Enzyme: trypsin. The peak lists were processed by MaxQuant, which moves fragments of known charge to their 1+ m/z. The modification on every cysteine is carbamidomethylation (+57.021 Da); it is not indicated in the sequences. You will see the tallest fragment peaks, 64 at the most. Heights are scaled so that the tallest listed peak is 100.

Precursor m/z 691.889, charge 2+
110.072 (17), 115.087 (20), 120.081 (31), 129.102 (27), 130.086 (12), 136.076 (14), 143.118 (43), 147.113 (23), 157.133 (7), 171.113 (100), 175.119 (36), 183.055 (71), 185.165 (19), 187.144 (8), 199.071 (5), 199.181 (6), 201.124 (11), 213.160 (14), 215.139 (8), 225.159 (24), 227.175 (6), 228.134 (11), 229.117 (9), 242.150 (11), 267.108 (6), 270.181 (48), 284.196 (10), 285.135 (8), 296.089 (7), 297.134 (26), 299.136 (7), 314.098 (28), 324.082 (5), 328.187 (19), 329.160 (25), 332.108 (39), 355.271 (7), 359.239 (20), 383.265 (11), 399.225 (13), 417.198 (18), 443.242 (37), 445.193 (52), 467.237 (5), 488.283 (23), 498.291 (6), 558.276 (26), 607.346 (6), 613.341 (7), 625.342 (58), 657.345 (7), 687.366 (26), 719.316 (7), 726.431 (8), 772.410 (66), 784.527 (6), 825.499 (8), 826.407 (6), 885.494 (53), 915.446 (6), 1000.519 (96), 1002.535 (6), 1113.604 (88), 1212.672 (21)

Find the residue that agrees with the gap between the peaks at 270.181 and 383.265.
Measured gap 113.084 versus residue mass 113.084: a match to leucine or isoleucine (L/I).

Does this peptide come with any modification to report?
The answer is no.

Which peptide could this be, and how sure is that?
VAVLDLFHEALR (confidence 0.90)

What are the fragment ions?
y1 = 175.12, y3 = 359.24, y4 = 488.28, y5 = 625.34, y6 = 772.41, y7 = 885.49, y8 = 1000.52, y9 = 1113.60, y10 = 1212.67, b2 = 171.11, b3 = 270.18, b4 = 383.27, b5 = 498.29, a2 = 143.12, a4 = 355.27, internal VL-CO = 185.17, internal LD-CO = 201.12, internal VL = 213.16, internal LD = 229.12, internal HE = 267.11, internal AVL = 284.20, internal FH = 285.14, internal VLD = 328.19, internal AVLD = 399.23, imm H = 110.07, imm F = 120.08

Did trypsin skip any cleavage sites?
No, none.

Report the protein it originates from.
Integrator complex subunit 5 isoform X1 (LOC118262053, A0A9R0CTY4, Spodoptera frugiperda), residues 210 to 221.

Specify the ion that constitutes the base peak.
At m/z 171.113: b2, corresponding to the first 2 residues (VA), charge 1+.

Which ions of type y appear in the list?
y1, y3, y4, y5, y6, y7, y8, y9 and y10.